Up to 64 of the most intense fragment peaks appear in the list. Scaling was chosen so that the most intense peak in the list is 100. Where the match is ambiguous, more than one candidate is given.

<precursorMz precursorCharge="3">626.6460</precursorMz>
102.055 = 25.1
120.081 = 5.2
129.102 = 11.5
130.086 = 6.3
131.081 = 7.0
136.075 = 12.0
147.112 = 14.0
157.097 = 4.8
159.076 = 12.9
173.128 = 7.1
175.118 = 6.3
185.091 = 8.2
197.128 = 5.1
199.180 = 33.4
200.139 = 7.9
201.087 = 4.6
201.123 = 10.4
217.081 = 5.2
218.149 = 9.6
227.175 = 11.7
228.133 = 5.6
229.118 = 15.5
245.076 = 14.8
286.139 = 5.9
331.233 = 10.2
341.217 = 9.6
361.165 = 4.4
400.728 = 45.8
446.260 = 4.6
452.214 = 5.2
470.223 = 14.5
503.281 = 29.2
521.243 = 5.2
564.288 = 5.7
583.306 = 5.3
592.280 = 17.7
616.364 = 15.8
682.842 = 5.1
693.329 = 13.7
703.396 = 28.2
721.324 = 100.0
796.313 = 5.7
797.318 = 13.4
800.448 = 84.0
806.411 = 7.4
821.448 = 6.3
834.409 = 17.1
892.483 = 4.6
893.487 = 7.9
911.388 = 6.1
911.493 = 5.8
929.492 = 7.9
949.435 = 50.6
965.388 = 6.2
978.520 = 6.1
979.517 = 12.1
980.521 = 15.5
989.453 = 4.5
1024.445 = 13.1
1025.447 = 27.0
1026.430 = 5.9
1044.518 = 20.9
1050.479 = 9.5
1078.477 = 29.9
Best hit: GRYGSAEIDEPSIGDIAK
Reliability: confident
Mods: none | Elemental formula: C80H128N22O30 | Calculated monoisotopic mass: 1876.9167 Da | Bond coverage: 13 of 17 | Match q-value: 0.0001 | Protein: Uncharacterized protein LOC116308546 (LOC116308546, A0A6P8JEN2) | Position in protein: 68-85 | Measured neutral mass: 1876.916 Da | Order not shown by the fragments: G1-S5
Ions assigned:
* 102.055 = Imm-E
* 129.102 = y1-H2O
* 130.086 = y1-NH3
* 131.081 = SA-CO internal
* 136.075 = Imm-Y
* 147.112 = y1
* 157.097 = PS-CO internal
* 159.076 = SA internal
* 185.091 = PS internal
* 200.139 = y2-H2O
* 201.087 = AE internal
* 201.123 = y2-NH3
* 217.081 = DE-CO internal
* 218.149 = y2
* 229.118 = ID internal
* 245.076 = DE internal
* 286.139 = IGD internal
* 331.233 = y3
* 361.165 = b7++
* 400.728 = y8++
* 446.260 = y4
* 470.223 = PSIGD internal
* 503.281 = y5
* 521.243 = b5
* 564.288 = a6
* 583.306 = PSIGDI internal
* 592.280 = b6
* 616.364 = y6
* 693.329 = a7
* 703.396 = y7
* 721.324 = b7
* 800.448 = y8
* 806.411 = a8
* 834.409 = b8
* 929.492 = y9
* 949.435 = b9
* 1044.518 = y10
* 1050.479 = a10
* 1078.477 = b10

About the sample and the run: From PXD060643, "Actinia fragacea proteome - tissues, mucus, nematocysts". The material is from Actinia fragacea. Sample details: material: nematocysts; extract: SDT buffer protein extract, trypsin digest. Protease for the digest: trypsin. The instrument in this experiment was Q Exactive HF.